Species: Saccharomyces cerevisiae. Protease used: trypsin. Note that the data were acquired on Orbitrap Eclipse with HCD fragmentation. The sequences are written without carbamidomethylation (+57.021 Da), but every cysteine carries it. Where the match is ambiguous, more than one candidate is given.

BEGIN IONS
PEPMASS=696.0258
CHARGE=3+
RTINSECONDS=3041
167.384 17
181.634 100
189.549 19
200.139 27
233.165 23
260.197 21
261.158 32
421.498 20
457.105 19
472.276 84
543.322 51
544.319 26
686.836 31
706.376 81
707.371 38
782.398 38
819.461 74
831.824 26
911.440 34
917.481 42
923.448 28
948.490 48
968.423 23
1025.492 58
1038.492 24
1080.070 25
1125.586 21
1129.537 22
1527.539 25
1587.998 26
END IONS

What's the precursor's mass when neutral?
Evaluating 3 × (m/z − 1.00728) gives 2085.056 Da.

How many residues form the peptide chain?
Peptide length = 18 residues.

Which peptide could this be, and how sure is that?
{"DNLKPVDENLEIYAPDLK": 0.99}

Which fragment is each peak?
m/z 260.20: y2
m/z 472.28: y4
m/z 543.32: y5
m/z 706.38: y6
m/z 819.46: y7
m/z 948.49: y8
m/z 782.40: b7
m/z 911.44: b8
m/z 1025.49: b9

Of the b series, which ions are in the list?
b7, b8 and b9.

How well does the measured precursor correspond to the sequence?
The theoretical m/z is 696.0283, which gives an error of -3.6 ppm.

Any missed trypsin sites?
No site was missed.

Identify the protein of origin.
Glycerol-3-phosphate O-acyltransferase 2 (GPT2, P36148), residues 140 to 157.